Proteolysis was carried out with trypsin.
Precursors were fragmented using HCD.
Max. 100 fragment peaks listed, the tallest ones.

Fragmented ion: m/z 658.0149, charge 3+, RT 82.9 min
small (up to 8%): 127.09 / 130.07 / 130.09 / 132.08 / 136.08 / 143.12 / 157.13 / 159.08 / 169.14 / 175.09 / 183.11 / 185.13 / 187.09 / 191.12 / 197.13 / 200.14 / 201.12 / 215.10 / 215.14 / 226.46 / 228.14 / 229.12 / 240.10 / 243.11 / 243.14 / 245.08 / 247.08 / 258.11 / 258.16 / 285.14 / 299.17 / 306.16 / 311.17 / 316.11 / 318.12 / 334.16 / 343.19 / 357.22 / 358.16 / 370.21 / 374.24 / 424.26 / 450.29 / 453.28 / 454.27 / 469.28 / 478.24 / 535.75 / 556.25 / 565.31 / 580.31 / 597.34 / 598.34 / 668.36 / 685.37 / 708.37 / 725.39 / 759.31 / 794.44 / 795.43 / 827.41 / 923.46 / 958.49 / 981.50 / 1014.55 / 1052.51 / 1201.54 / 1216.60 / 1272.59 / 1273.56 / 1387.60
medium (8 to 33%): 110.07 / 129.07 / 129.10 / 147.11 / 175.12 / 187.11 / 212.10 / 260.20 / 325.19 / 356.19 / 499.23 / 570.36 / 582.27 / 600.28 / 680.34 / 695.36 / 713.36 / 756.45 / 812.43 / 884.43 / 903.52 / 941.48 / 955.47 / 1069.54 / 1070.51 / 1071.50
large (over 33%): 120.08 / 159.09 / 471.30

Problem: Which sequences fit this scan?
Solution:
1) DVFHTIVEQFWVPNLK: 0.99

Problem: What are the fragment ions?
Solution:
  147.11 y1+
  260.20 y2+
  374.24 y3+
  471.30 y4+
  570.36 y5+
  756.45 y6+
  903.52 y7+
  215.10 b2+
  499.23 b4+
  600.28 b5+
  713.36 b6+
  812.43 b7+
  941.48 b8+
  1069.54 b9+
  1216.60 b10+
  129.10 y1-H2O+
  130.09 y1-NH3+
  357.22 y3-NH3+
  453.28 y4-H2O+
  454.27 y4-NH3+
  370.21 y6-NH3++
  1014.55 y8-NH3+
  582.27 b5-H2O+
  695.36 b6-H2O+
  923.46 b8-H2O+
  1052.51 b9-NH3+
  187.11 a2+
  685.37 a6+
  169.14 int. VP-CO
  197.13 int. VP
  200.14 int. NL-CO
  201.12 int. VE-CO
  212.10 int. PN
  215.14 int. TI
  228.14 int. NL
  229.12 int. VE
  240.10 int. EQ-H2O
  258.11 int. EQ
  285.14 int. FH
  306.16 int. FW-CO
  311.17 int. VPN
  325.19 int. PNL
  334.16 int. FW
  424.26 int. VPNL
  110.07 immonium H
  120.08 immonium F
  159.09 immonium W

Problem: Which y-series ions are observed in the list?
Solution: y1, y2, y3, y4, y5, y6 and y7.

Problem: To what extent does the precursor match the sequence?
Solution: The error is -1.3 ppm, given a calculated m/z of 658.0158.